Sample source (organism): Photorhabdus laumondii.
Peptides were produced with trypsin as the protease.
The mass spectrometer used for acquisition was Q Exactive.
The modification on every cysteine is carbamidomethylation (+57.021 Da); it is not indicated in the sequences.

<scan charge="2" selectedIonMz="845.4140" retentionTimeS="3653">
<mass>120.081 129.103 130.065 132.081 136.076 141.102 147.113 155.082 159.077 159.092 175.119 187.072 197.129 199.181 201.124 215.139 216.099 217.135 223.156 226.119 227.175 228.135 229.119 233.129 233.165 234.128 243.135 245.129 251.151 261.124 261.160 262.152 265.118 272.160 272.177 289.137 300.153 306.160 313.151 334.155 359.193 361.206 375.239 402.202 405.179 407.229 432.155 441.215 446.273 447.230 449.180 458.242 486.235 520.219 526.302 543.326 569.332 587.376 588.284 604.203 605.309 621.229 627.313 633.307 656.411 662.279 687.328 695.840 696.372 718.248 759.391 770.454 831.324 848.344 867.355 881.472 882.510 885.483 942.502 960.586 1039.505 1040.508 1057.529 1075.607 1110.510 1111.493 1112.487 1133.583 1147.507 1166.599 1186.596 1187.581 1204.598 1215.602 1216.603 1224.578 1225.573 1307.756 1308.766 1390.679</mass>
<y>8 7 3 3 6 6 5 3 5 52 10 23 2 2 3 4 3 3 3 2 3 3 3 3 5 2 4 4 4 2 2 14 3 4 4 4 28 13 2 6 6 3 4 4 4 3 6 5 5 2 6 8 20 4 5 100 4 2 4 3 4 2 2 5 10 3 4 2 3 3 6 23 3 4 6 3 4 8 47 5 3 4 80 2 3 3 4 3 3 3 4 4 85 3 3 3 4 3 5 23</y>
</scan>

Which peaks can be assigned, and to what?
y1 +R = 175.119, y2 +S = 262.152, y3 +L = 375.239, y4 +A = 446.273, y5 +P = 543.326, y6 +I = 656.411, y7 +N = 770.454, y8 +D = 885.483, y9 +G = 942.502, y10 +D = 1057.529, y11 +F = 1204.598, y12 +W = 1390.679, y12 2+ = 695.840, b2 +GE = 187.072, b3 +I = 300.153, b4 +W = 486.235, b5 +F = 633.307, b10 = 1147.507, y5-NH3 = 526.302, y10-NH3 = 1040.508, y11-H2O = 1186.596, y11-NH3 = 1187.581, y12-NH3 2+ = 687.328, a2 = 159.077, a3 = 272.160, a4 = 458.242, a5 = 605.309, internal LS = 201.124, internal EI-CO = 215.139, internal NI = 228.135, internal EI = 243.135, internal WF-CO = 306.160, internal WF = 334.155, internal WFD = 449.180, F immonium = 120.081, W immonium = 159.092

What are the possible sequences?
GEIWFDGDNIPALSR (99%)

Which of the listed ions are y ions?
y1, y2, y3, y4, y5, y6, y7, y8, y9, y10, y11 and y12.

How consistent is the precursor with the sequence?
Error -1.4 ppm vs. calculated m/z 845.4152.

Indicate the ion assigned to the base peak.
The ion observed at m/z 543.326 is y5. It represents the last 5 residues (PALSR), charge 1+.

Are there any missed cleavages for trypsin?
No, none.